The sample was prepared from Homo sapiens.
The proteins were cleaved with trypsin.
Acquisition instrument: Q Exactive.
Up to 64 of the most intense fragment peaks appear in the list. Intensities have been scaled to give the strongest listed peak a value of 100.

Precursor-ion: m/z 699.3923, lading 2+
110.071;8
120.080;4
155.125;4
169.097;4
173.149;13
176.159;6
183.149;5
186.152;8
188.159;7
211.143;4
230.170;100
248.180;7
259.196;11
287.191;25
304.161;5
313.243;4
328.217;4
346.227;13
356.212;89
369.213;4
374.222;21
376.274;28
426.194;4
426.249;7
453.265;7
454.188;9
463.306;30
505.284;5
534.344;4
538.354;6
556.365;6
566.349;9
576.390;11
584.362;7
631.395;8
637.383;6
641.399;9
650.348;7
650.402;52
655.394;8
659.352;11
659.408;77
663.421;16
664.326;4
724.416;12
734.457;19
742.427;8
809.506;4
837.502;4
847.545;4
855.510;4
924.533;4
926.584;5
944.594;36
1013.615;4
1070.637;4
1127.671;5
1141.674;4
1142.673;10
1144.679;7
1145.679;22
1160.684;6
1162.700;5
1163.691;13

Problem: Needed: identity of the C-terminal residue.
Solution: Lysine (K).

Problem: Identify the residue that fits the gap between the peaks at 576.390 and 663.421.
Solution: The gap equals 87.031 and corresponds to serine (S), which has a residue mass of 87.032.

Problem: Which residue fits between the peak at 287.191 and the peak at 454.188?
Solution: Here the gap is 166.997, a match for serine (S) with phosphorylation with its residue mass of 166.998.

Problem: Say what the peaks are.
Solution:
y1: 376.274
y2: 463.306
y3: 576.390
y4: 663.421
y5: 734.457
y6: 847.545
y7: 944.594
b1: 287.191
b2: 454.188
b4: 664.326
y7-H2O: 926.584
y8-H3PO4: 1013.615
b2-H3PO4: 356.212
b3-H3PO4: 453.265
b4-H3PO4: 566.349
b5-H3PO4: 637.383
b6-H3PO4: 724.416
b7-H3PO4: 837.502
b8-H3PO4: 924.533
a1: 259.196
a2: 426.194
parent-H3PO4++: 650.402
internal PL-CO: 183.149
internal PL: 211.143
internal PLAS: 369.213
intact tag: 230.170

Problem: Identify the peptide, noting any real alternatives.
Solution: [TMT6plex]-GS[Phospho]PLASISK[TMT6plex]
Match probability: 0.99